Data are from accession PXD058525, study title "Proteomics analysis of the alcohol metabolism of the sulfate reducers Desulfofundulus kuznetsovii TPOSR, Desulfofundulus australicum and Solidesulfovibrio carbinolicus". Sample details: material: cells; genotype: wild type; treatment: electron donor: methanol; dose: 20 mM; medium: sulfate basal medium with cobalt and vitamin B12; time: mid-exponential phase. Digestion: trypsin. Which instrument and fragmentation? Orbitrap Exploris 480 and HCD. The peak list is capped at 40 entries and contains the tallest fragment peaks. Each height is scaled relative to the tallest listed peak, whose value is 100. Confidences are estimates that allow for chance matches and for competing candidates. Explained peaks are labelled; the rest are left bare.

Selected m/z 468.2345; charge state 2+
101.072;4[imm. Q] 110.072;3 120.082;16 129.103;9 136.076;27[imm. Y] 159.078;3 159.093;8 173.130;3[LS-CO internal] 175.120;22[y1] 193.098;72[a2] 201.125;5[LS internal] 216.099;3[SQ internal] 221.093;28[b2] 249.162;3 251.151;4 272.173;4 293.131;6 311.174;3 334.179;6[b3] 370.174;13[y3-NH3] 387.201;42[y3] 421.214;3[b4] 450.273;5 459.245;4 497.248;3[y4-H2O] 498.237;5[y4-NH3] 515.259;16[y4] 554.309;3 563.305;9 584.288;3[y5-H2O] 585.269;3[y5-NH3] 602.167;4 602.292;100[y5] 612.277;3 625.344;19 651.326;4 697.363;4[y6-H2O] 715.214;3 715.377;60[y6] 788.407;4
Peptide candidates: {"GYLSQPDR": "99%"}
PTMs: none
Theoretical neutral mass: 934.4508 Da
Explained intensity: 79%
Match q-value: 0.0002
Protein: ADP-L-glycero-D-manno-heptose-6-epimerase (rfaD, A0A4P6HLI4)
Precursor neutral mass: 934.454 Da